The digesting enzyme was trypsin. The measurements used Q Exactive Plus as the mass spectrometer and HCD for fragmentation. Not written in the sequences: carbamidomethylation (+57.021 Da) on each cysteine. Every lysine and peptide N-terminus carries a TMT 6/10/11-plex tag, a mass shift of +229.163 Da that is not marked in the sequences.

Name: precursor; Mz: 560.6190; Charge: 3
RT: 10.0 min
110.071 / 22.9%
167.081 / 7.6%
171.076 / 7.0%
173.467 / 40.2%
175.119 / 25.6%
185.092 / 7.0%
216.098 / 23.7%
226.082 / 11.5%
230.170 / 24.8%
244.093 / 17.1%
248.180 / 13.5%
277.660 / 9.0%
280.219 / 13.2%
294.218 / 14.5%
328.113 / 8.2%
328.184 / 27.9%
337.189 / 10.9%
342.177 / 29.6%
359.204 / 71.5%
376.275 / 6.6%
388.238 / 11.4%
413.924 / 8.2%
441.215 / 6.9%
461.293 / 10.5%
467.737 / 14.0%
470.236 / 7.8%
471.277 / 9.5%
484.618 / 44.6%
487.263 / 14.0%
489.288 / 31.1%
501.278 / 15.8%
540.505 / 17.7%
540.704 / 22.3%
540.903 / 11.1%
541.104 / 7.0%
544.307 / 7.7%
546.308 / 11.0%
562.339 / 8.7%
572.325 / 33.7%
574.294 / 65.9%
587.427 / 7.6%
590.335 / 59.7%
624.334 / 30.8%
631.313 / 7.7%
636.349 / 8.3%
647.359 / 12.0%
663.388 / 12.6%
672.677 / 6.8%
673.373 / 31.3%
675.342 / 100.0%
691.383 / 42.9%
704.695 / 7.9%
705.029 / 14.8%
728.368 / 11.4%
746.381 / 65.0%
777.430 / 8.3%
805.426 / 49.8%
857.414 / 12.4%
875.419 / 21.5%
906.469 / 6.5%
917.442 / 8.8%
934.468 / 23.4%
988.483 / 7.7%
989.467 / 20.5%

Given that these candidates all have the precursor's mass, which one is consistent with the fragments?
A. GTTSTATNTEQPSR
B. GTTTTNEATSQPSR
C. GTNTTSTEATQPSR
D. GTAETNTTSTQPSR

GTTTTNEATSQPSR (B).

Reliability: very high
Peaks accounted for:
mz,ion
675.342,y6
359.204,y3
574.294,y5
746.381,y7
590.335,b4
805.426,b6
691.383,b5
572.325,b4-H2O
673.373,b5-H2O
489.288,b3
342.177,y3-NH3
175.119,y1
230.170,whole tag
216.098,TN internal
934.468,b7
875.419,y8
989.467,y9
244.093,NE internal
487.263,y4
663.388,a5
857.414,y8-H2O
226.082,NE-H2O internal
388.238,b2
728.368,y7-H2O
461.293,a3
471.277,b3-H2O
917.442,b7-NH3
562.339,a4
777.430,a6
470.236,y4-NH3
988.483,b8-NH3
167.081,PS-H2O internal
185.092,PS internal
906.469,a7